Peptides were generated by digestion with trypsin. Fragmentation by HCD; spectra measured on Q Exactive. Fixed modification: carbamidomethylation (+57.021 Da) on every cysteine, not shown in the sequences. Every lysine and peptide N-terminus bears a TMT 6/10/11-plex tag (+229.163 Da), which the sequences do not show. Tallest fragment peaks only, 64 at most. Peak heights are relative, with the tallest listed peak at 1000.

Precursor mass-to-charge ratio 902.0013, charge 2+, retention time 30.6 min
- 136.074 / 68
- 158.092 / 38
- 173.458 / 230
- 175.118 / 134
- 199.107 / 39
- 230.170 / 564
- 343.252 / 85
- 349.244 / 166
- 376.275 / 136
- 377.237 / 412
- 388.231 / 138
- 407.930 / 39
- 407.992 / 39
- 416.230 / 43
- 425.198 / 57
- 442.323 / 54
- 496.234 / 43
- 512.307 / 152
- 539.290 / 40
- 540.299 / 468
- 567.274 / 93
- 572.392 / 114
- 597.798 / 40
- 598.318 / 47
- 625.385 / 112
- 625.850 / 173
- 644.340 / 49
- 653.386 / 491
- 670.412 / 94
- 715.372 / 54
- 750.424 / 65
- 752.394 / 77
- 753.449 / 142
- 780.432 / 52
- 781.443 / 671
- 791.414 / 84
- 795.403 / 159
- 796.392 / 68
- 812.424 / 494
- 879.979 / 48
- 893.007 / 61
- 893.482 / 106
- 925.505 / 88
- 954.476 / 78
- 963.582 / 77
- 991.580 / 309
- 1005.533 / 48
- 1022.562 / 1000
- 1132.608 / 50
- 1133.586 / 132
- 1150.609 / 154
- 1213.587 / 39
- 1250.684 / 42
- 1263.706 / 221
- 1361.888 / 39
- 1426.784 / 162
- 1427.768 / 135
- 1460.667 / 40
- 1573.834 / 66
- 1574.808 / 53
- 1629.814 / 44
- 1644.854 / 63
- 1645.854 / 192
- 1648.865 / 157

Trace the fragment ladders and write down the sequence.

The precursor ion at m/z 902.0013 carries charge 2+, so its neutral mass is 1801.988 Da.

y ions, from the C-terminus, starting at water plus a proton (19.018):
y1 175.118: +156.100 = R
y? 388.231: +213.113 = tentatively G + R, or N + V, order unknown
y? 715.372: +327.141 = an unresolved gap
y? 812.424: +97.052 = P
y? 925.505: +113.081 = L/I
y? 1022.562: +97.057 = P
y? 1150.609: +128.047 = Q
y? 1263.706: +113.097 = L/I
y? 1426.784: +163.078 = Y
From the last y ion to the intact peptide (MH+): 376.21 = F with the terminal +229.16

b ladder, starting at 1.007 for a proton, read from the N-terminus:
b1 377.237: +376.230 = F with the terminal +229.16
b2 540.299: +163.062 = Y
b3 653.386: +113.087 = L/I
b4 781.443: +128.057 = Q
b6 991.580: +210.137 = tentatively L/I + P, order unknown

Result: FYLQPLP<327.141><213.113>R, incomplete where a mass is shown. L is written for L/I.

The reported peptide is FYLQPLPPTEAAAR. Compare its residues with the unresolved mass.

The gap of 327.141 is PTE, calculated 327.143.
The gap of 213.113 is AAA, calculated 213.111.
Peptide mass: 1801.993 Da (calculated).

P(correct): 0.99
Marked peaks: y1+ 175.118; y4+ 388.231; y7+ 715.372; y8+ 812.424; y9+ 925.505; y10+ 1022.562; y11+ 1150.609; y12+ 1263.706; y13+ 1426.784; b1+ 377.237; b2+ 540.299; b3+ 653.386; b4+ 781.443; b6+ 991.580; y1-NH3+ 158.092; y8-NH3+ 795.403; y10-NH3+ 1005.533; y11-H2O+ 1132.608; y11-NH3+ 1133.586; a1+ 349.244; a2+ 512.307; a3+ 625.385; a4+ 753.449; a6+ 963.582; parent-H2O++ 893.007; parent-NH3++ 893.482; internal-PT 199.107; internal-PPTEAA 567.274; immonium Y 136.074; whole tag 230.170